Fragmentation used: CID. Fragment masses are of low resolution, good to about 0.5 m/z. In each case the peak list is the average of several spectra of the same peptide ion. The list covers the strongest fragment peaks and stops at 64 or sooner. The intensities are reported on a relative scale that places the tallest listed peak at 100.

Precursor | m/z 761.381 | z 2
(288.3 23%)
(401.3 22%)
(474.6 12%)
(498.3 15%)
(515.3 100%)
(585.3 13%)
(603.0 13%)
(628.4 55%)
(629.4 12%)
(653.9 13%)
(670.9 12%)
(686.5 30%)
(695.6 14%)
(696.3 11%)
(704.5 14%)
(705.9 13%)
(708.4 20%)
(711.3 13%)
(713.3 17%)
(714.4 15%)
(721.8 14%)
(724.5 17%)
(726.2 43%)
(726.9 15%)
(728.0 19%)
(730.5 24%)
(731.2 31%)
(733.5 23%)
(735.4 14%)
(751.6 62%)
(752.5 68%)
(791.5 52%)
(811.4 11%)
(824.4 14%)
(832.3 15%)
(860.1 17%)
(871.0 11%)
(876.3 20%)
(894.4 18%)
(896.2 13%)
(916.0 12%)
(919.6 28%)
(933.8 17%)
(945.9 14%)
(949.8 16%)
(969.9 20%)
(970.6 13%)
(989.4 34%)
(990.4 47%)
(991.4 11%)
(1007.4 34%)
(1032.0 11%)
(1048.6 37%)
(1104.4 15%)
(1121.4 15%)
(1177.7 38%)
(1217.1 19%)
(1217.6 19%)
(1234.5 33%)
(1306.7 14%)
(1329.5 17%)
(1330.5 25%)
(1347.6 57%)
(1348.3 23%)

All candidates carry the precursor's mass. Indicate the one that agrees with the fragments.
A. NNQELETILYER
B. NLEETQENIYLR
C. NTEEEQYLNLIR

Answer: C (NTEEEQYLNLIR). Matched b and y ions per candidate: 3 for A, 4 for B and 19 for C.

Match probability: 99%
Fragment assignments:
515.3,y4
752.5,precursor-H2O²⁺
1347.6,b11
628.4,y5
791.5,y6
990.4,b8-NH3
1177.7,y9
1048.6,y8
989.4,b8-H2O
1007.4,b8
1234.5,b10
731.2,b6
919.6,y7
288.3,y2
401.3,y3
876.3,b7-H2O
1217.6,b10-NH3
894.4,b7
713.3,b6-H2O
1121.4,b9
498.3,y4-NH3
1104.4,b9-NH3
1306.7,y10
704.5,y11²⁺
653.9,y10²⁺
585.3,b5-H2O
629.4,y5 isotope
991.4,b8-NH3 isotope